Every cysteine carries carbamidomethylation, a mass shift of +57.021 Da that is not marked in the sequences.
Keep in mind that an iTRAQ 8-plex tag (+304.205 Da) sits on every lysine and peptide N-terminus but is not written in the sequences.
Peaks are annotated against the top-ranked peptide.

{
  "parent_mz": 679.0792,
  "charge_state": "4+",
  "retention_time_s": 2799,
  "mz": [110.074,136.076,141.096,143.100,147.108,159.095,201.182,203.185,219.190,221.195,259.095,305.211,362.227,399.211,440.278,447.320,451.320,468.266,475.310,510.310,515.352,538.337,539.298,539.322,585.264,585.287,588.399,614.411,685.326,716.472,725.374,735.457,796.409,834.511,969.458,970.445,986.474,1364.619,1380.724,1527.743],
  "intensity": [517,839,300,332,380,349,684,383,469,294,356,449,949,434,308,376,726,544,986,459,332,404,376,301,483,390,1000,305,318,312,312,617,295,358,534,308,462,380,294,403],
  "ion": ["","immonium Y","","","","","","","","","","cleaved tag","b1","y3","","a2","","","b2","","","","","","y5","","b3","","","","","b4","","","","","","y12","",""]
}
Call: GILFVTPGMETYDGMIVGEHSR - 0.90
Theoretical neutral mass: 2712.3558 Da
Precursor error: -25.1 ppm
Intensity explained: 36%
Bonds covered: 7 of 21
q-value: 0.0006
Protein's organism: Arachis hypogaea
Precursor neutral mass: 2712.288 Da
Order not shown by the fragments: V5-E10, T11-V17, G18-E19, H20-R22

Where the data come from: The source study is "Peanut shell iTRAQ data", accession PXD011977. Organism: Arachis hypogaea. Conditions of this sample: run type: fraction series; material: shell; extract: high-pH reversed-phase peptide fraction; itraq channels: mixed treatment conditions. The protease used was trypsin. MS/MS acquired on TripleTOF 5600.